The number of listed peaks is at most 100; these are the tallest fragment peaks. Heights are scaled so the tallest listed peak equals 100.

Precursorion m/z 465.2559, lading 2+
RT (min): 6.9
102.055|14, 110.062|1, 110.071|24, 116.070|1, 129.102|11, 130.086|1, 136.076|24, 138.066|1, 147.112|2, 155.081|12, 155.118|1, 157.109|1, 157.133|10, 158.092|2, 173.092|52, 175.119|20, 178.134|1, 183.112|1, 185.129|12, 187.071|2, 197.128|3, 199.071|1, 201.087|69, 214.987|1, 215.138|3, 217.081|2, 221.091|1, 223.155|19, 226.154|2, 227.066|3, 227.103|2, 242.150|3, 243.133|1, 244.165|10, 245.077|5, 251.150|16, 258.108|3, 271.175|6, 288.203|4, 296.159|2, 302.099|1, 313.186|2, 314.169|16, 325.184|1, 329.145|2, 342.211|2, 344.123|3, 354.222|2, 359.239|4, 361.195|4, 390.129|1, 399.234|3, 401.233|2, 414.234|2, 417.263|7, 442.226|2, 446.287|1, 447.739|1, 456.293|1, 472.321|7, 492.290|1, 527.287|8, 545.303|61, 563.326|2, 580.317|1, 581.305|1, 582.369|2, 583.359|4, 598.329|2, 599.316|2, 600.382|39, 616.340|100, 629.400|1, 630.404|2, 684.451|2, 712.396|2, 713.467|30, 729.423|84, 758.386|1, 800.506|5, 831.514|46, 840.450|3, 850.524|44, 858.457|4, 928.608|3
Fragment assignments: 175.119 [y1 +R], 288.203 [y2 +L], 359.239 [y3 +A], 545.303 [y5 +EG], 616.340 [y6 +A], 729.423 [y7 +L], 858.457 [y8 +E], 201.087 [b2 +AE], 314.169 [b3 +L], 157.109 [y1-H2O], 158.092 [y1-NH3], 271.175 [y2-NH3], 342.211 [y3-NH3], 399.234 [y4-NH3], 527.287 [y5-H2O], 598.329 [y6-H2O], 599.316 [y6-NH3], 712.396 [y7-NH3], 840.450 [y8-H2O], 296.159 [b3-H2O], 173.092 [a2], 157.133 [int. LA-CO], 185.129 [int. LA], 187.071 [int. EG], 215.138 [int. EL-CO], 242.150 [int. GAL], 243.133 [int. EL], 258.108 [int. AEG], 329.145 [int. AEGA], 102.055 [imm. E]
Possible sequences:
  AELAEGALR | 0.99
Modified residues: none
Theoretical neutral mass: 928.4978 Da
Precursor mass error: -0.6 ppm
Matched intensity: 58%
Backbone bonds with an ion: 7 of 8
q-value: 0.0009
Measured neutral mass: 928.497 Da

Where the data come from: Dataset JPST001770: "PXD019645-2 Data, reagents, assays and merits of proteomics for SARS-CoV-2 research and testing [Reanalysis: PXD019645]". Proteins were proteolysed with trypsin. The experiment used Orbitrap Fusion Lumos as its mass spectrometer.